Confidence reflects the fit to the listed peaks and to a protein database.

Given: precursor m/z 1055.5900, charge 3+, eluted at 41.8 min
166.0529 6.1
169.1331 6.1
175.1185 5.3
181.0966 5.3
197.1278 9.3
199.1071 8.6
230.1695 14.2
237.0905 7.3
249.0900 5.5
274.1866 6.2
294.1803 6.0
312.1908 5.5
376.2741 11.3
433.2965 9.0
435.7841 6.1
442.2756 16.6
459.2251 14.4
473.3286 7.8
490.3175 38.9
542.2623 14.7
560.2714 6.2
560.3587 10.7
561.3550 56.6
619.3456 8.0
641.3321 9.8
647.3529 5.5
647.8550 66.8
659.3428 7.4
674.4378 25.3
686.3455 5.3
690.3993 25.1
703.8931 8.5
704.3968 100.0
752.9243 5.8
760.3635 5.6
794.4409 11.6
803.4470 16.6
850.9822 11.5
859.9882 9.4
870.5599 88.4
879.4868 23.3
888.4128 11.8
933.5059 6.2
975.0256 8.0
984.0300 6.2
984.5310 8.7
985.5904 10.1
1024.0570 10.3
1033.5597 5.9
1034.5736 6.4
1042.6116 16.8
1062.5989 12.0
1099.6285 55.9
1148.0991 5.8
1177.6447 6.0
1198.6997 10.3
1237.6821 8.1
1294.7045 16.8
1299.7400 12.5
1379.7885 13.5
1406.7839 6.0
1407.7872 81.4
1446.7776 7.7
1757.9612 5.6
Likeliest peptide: (tmt)-K(tmt)YTEEQGIPTIM(ox)TVGGDPVIAGGK(tmt)
ID confidence: very high, 99%
Runners-up: n/a
Elemental formula: C132[13C]12H237N30[15N]3O43S; Calculated monoisotopic mass: 3163.7407 Da; Intensity explained: 82%; Bond coverage: 17 of 23; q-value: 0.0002; Precursor neutral mass: 3163.748 Da
Peaks accounted for: y1 +K(tmt) 376.27 | y2 +G 433.30 | y3 +G 490.32 | y4 +A 561.36 | y5 +I 674.44 | y7 +PV 870.56 | y7 2+ 435.78 | y8 +D 985.59 | y9 +G 1042.61 | y10 +G 1099.63 | y11 +V 1198.70 | y12 +T 1299.74 | y13 +M(ox) 1446.78 | y16 +PTI 1757.96 | y16 2+ 879.49 | b6 1237.68 | b6 2+ 619.35 | b7 +G 1294.70 | b7 2+ 647.86 | b8 +I 1407.79 | b8 2+ 704.40 | b9 2+ +P 752.92 | b10 2+ +T 803.45 | b11 2+ +I 859.99 | b12 2+ +M(ox) 933.51 | b13 2+ +T 984.03 | b14 2+ +V 1033.56 | b17 2+ +GGD 1148.10 | b10-H2O 2+ 794.44 | b11-H2O 2+ 850.98 | b13-H2O 2+ 975.03 | a8 1379.79 | internal PV-CO 169.13 | internal PT-H2O 181.10 | internal PV 197.13 | internal PT 199.11 | internal M(ox)T 249.09 | internal IPT-H2O 294.18 | internal IPT 312.19 | internal PTIM(ox) 459.23 | internal PTIM(ox)T 560.27 | internal PTIM(ox)TV 659.34 | whole tag 230.17 | b13 2+ iso1 984.53

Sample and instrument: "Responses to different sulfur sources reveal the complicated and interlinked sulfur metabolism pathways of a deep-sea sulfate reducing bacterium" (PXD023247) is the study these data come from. The biological source of the sample is Oceanidesulfovibrio marinus. Sample details: run type: fraction series; strain: CS1; material: cells. Peptides were generated by digestion with trypsin. Tandem mass spectra were obtained on Q Exactive Plus by means of HCD fragmentation.